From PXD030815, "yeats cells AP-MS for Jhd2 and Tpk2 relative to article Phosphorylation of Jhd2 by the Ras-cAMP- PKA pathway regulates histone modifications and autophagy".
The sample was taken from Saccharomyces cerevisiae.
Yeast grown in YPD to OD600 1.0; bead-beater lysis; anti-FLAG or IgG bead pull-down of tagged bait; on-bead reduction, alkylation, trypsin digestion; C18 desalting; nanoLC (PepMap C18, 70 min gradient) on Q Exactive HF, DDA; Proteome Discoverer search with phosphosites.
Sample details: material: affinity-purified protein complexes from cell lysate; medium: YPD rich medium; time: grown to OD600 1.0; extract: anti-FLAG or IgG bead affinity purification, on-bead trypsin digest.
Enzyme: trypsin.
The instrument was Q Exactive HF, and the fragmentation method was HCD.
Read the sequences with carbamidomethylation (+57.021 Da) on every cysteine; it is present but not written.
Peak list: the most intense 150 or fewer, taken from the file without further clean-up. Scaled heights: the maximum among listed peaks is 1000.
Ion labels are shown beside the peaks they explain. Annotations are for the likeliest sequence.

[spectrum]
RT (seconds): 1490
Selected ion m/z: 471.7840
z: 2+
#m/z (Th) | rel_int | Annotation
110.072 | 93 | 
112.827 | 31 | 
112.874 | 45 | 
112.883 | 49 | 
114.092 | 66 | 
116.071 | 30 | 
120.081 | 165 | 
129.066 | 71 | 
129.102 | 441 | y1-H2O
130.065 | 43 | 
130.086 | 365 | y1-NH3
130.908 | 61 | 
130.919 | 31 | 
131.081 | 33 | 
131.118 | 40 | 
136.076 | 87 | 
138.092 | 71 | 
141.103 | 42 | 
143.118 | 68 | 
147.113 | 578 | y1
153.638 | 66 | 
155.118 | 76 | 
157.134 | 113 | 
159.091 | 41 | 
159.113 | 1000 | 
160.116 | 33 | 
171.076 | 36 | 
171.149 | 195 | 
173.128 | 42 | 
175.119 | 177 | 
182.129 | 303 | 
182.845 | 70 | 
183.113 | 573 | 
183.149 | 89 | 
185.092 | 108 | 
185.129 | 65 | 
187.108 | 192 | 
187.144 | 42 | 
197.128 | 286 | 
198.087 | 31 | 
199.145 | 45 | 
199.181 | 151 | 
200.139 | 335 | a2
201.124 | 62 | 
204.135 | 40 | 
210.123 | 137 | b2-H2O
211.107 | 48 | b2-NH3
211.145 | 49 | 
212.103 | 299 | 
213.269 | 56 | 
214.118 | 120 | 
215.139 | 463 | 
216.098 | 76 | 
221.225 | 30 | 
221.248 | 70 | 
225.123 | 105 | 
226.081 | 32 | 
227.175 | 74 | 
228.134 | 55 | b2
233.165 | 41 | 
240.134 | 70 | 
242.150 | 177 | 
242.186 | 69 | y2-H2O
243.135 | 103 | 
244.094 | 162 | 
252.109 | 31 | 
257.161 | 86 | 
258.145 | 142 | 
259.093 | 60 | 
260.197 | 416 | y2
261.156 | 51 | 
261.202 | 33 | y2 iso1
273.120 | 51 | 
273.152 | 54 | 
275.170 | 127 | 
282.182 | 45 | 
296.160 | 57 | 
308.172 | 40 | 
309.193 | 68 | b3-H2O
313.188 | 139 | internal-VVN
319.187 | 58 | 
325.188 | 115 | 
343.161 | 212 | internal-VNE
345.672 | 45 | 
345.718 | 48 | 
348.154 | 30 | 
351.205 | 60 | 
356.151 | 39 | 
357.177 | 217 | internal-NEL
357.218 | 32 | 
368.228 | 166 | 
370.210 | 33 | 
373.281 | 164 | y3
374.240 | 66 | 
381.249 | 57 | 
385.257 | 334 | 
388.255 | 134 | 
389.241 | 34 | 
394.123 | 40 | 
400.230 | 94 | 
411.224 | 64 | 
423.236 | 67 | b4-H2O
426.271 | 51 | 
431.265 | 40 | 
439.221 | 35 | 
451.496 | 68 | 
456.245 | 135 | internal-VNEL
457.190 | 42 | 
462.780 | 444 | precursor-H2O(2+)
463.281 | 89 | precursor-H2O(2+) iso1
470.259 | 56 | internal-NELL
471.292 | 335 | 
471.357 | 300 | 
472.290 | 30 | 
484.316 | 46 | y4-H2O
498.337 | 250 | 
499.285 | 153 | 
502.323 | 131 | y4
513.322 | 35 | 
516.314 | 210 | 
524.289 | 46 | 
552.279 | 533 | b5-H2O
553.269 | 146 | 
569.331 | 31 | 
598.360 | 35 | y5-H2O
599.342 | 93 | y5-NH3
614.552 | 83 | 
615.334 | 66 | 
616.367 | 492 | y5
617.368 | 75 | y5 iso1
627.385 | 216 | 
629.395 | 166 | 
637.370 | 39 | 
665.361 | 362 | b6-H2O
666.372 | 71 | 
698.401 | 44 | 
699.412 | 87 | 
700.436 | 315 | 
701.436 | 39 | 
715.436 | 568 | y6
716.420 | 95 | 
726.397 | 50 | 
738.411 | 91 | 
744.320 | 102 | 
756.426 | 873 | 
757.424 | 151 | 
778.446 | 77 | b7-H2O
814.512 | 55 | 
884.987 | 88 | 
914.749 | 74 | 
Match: QVVNELLK
Match confidence: 0.99
Modifications: none
Formula: C42H75N11O13
Mass error: -1.2 ppm
Intensity explained: 32%
Bond coverage: 6 of 7
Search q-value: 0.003
Taxon: Saccharomyces cerevisiae
Specificity: one end was not made by the enzyme
Stretches of unproven order: Q1-V2